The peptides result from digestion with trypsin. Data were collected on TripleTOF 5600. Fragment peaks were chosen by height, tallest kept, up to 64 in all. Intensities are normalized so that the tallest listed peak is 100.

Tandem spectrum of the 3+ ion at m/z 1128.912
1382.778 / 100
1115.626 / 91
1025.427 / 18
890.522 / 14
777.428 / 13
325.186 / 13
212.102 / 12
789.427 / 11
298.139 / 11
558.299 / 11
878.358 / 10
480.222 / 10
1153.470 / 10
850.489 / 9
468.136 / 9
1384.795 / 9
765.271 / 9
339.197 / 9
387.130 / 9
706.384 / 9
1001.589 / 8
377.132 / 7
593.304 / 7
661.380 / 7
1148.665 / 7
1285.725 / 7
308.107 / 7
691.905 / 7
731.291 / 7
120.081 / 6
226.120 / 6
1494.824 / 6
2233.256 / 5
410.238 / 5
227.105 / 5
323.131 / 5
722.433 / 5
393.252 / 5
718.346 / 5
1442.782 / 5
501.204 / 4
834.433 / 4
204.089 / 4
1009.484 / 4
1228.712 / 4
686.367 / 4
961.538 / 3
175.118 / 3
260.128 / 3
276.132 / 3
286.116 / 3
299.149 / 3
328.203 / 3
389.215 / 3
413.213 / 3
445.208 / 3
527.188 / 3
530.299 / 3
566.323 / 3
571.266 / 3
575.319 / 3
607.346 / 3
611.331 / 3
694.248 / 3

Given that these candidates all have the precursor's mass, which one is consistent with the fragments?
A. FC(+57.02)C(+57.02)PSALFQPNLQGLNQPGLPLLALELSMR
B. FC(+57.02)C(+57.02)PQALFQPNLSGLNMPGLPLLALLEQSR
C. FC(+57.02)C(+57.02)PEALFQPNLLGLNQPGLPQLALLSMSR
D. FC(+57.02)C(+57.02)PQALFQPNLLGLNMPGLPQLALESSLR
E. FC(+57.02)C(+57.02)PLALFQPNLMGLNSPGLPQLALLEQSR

C

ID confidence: 99%
Ion assignments: 175.118 [y1] | 480.222 [y4] | 593.304 [y5] | 706.384 [y6] | 777.428 [y7] | 389.215 [y7^2+] | 890.522 [y8] | 1115.626 [y10] | 1228.712 [y11] | 1285.725 [y12] | 1382.778 [y13] | 691.905 [y13^2+] | 308.107 [b2] | 468.136 [b3] | 765.271 [b6] | 878.358 [b7] | 1025.427 [b8] | 1153.470 [b9] | 212.102 [int PN] | 226.120 [int QP] | 276.132 [int FQ] | 298.139 [int PEA] | 325.186 [int PNL] | 387.130 [int C(+57.02)PE] | 410.238 [int PQLA] | 413.213 [int GLNQ] | 120.081 [imm(F)]